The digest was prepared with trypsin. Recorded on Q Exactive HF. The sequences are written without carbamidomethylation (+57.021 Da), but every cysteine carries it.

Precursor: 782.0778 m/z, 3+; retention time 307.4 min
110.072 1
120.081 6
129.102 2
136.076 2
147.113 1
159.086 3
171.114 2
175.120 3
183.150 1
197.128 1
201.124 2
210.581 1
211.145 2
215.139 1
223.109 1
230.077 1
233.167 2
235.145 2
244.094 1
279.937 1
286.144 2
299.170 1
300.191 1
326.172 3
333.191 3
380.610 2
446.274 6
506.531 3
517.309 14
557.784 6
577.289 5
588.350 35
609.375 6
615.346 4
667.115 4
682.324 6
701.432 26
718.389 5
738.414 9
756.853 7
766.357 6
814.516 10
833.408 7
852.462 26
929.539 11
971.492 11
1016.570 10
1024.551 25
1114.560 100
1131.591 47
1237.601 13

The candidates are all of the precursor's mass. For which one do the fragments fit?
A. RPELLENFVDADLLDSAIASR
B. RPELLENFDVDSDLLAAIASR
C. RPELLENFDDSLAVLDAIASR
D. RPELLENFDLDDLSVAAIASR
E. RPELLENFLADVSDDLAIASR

Choice B (RPELLENFDVDSDLLAAIASR).

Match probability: 99%
Ions assigned:
ion	m/z
y(1)+	175.120
y(3)+	333.191
y(4)+	446.274
y(5)+	517.309
y(6)+	588.350
y(7)+	701.432
y(8)+	814.516
y(9)+	929.539
y(10)+	1016.570
y(11)+	1131.591
b(5)+	609.375
b(6)+	738.414
b(7)+	852.462
b(9)+	1114.560
b(9)++	557.784
b(13)-H2O++	756.853
internal EN	244.094
imm. F	120.081